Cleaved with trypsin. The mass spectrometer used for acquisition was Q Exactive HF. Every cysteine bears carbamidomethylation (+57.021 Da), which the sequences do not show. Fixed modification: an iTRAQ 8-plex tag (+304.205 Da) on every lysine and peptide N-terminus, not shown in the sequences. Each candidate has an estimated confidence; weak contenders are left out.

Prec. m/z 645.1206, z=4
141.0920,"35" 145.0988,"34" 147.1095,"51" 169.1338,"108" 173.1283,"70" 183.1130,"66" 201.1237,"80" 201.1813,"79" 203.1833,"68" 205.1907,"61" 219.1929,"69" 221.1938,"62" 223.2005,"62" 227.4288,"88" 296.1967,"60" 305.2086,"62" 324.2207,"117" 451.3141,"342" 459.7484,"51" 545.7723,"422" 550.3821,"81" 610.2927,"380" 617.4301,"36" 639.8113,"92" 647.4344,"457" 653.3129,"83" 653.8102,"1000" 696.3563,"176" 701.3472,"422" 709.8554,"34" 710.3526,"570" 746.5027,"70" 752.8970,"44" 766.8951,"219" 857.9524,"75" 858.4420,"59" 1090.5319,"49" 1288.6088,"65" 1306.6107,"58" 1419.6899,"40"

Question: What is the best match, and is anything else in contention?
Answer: RAEQEGDESLLVTVVPVK
ID confidence: 99%

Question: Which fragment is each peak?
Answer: {"653.8102": "b9^2", "710.3526": "b10^2", "647.4344": "y3", "701.3472": "b10-18^2", "545.7723": "b7^2", "610.2927": "b8^2", "451.3141": "y1", "766.8951": "b11^2", "324.2207": "y3^2", "550.3821": "y2", "201.1237": "int SL", "857.9524": "b13-18^2", "746.5027": "y4", "173.1283": "int SL-28", "183.1130": "int SL-18", "1288.6088": "b9-18", "305.2086": "whole tag", "296.1967": "int VVP", "858.4420": "b13-17^2", "1306.6107": "b9", "459.7484": "b5^2", "1090.5319": "b7", "1419.6899": "b10"}

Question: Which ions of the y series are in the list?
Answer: y1, y2, y3 and y4.

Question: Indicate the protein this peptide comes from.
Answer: Nexilin (NEXN, A0A452EW88), residues 146 to 163; the same sequence is also encoded elsewhere (other genes: 1).

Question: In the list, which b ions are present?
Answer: b5, b7, b8, b9, b10 and b11.